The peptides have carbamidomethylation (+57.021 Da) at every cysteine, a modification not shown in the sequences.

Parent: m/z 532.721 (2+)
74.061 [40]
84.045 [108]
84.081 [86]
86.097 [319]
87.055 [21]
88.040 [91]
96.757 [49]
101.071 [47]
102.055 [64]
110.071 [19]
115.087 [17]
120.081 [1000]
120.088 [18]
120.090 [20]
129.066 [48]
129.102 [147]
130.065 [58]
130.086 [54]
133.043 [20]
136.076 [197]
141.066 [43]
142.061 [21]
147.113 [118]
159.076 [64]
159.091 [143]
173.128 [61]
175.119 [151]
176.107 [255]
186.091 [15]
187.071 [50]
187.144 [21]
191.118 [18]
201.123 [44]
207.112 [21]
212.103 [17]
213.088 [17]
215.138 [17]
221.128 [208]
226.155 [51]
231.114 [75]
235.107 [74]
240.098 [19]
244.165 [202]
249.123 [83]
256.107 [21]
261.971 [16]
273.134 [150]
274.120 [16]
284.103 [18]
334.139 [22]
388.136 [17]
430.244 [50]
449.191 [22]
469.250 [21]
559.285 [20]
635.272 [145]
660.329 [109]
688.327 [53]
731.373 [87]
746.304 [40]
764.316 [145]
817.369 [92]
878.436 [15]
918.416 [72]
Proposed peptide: NWEWNCR
Certainty: firm, 98%
Chemical formula: C46H61N15O13S
Monoisotopic mass: 1063.4294 Da
Backbone bonds with an ion: 4 of 6
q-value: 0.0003
Precursor neutral mass: 1063.427 Da
Ion assignments:
* 84.045 = imm E-H2O
* 87.055 = a1
* 102.055 = imm E
* 133.043 = imm C(cam)
* 159.091 = imm W
* 175.119 = y1
* 273.134 = a2
* 284.103 = b2-NH3
* 449.191 = y3
* 635.272 = y4
* 746.304 = y5-H2O
* 764.316 = y5
Probable co-eluting peptide: FTEEEWPK, charge 2, m/z 533.25; its peaks: y1 147.113, y2 244.165, b2 249.123, y3 430.244, y4 559.285, y5 688.327, y6 817.369, y7 918.416

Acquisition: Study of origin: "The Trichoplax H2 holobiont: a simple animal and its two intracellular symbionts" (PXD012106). Material from Trichoplax sp. H2 was analysed. The proteins were cleaved with trypsin. MS/MS on Q Exactive, fragmentation by HCD.